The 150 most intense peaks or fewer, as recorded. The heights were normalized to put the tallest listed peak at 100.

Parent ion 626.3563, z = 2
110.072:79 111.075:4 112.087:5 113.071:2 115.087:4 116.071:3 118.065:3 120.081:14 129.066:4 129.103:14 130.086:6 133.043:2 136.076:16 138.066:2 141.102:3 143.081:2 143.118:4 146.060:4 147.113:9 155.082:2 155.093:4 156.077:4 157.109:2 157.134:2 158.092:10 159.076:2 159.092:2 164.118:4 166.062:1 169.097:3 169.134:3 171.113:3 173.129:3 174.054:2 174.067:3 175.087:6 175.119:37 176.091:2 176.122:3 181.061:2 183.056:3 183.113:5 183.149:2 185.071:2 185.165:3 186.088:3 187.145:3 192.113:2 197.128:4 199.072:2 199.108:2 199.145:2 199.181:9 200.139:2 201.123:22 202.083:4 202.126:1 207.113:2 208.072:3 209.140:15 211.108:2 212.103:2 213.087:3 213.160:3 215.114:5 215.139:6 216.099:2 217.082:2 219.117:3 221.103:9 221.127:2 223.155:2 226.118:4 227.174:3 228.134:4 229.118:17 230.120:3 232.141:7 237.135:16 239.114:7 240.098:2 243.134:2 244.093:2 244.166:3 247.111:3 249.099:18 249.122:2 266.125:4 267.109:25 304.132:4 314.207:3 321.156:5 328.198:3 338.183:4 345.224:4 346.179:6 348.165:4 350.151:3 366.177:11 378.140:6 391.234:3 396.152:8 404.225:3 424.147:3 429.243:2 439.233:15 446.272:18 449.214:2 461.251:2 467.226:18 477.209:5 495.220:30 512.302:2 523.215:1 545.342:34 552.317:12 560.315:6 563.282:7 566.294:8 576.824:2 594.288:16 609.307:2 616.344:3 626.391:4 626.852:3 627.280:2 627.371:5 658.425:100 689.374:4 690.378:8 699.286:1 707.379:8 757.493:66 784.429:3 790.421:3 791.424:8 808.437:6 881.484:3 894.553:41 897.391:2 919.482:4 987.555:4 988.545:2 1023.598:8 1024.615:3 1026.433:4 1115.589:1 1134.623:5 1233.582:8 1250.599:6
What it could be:
1. VEEHVIVTLGR: confident
PTMs: none
Elemental formula: C55H94N16O17
Monoisotopic mass: 1250.6983 Da
Explained intensity: 64%
Cleavages seen: 10 of 10
Protein's organism: Spodoptera frugiperda
Observed mass: 1250.698 Da
Assigned peaks:
  175.119 y1
  232.141 y2
  345.224 y3
  446.272 y4
  545.342 y5
  658.425 y6
  757.493 y7
  894.553 y8
  1023.598 y9
  512.302 y9^2
  576.824 y10^2
  229.118 b2
  495.220 b4
  594.288 b5
  707.379 b6
  157.109 y1-18
  158.092 y1-17
  215.114 y2-17
  328.198 y3-17
  429.243 y4-17
  1134.623 y10-18
  211.108 b2-18
  477.209 b4-18
  201.123 a2
  467.226 a4
  566.294 a5
  143.118 int LG-28
  171.113 int LG
  185.165 int VI-28
  187.145 int TL-28
  197.128 int TL-18
  209.140 int HV-28
  213.160 int VI
  215.139 int TL
  237.135 int HV
  239.114 int EH-28
  249.099 int EH-18
  267.109 int EH
  314.207 int IVT
  348.165 int EHV-18
  366.177 int EHV
  378.140 int EEH-18
  396.152 int EEH
  110.072 H immonium
  112.087 R-17 immonium
  111.075 H immonium 13C
  176.122 y1 13C
  202.126 a2 13C
  230.120 b2 13C

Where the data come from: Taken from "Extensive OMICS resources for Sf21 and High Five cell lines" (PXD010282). Species in the dataset: Spodoptera frugiperda and Trichoplusia ni. Conditions of this sample: strain: Sf21; material: cells; extract: tryptic peptides, high pH reversed-phase prefractionated; method: MaxQuant Andromeda peak list, HCD FTMS. The digest was prepared with trypsin. Charge deconvolution was applied to those fragments whose charge was readable.